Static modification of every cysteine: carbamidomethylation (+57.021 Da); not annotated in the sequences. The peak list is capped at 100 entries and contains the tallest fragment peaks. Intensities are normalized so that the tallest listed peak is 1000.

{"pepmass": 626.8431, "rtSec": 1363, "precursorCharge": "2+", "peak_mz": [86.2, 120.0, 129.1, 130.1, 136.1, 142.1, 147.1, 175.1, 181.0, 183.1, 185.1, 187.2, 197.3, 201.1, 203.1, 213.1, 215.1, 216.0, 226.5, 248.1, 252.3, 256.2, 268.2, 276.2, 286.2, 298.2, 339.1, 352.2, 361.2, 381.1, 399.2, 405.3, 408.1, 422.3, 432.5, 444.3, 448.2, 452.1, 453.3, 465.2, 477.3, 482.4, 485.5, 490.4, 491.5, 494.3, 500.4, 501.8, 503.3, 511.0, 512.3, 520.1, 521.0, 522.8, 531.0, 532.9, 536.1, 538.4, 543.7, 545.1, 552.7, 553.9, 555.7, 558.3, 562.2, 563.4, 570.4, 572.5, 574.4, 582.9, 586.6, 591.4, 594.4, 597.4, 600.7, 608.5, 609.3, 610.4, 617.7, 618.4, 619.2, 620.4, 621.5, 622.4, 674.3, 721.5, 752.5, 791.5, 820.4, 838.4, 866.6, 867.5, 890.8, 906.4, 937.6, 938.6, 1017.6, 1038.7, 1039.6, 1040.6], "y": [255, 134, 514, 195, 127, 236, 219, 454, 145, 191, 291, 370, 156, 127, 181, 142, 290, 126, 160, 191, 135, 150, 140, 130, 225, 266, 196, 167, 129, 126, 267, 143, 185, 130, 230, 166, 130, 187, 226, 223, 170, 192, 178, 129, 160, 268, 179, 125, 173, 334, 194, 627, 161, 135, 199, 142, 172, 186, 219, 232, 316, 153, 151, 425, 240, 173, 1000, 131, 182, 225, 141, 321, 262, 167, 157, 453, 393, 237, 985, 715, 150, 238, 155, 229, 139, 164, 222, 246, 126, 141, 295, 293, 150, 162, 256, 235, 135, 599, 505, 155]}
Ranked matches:
1) LTTADEKFVTK | 0.99
Molecular formula: C56H93N13O19
Precursor mass error: +0.5 ppm
Share of listed intensity explained: 28%
Protein match: Uncharacterized protein (TGME49_211030, A0A125YG59)
Measured neutral mass: 1251.672 Da
Order not fixed by the main ion series: D5-E6
Fragment assignments: 147.1 = y1, 248.1 = y2, 494.3 = y4, 622.4 = y5, 866.6 = y7, 937.6 = y8, 1038.7 = y9, 520.1 = y9++, 570.4 = y10++, 215.1 = b2, 906.4 = b8, 129.1 = y1-H2O, 477.3 = y4-NH3, 197.3 = b2-H2O, 298.2 = b3-H2O, 187.2 = a2, 617.7 = p-H2O++, 120.0 = imm(F)

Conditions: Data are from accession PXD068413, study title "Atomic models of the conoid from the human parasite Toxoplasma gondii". The sample analysed here came from Toxoplasma gondii. The protease here was trypsin. Mass spectrometer: Orbitrap Eclipse. Fragments were measured at unit resolution, so match them within 0.5 m/z.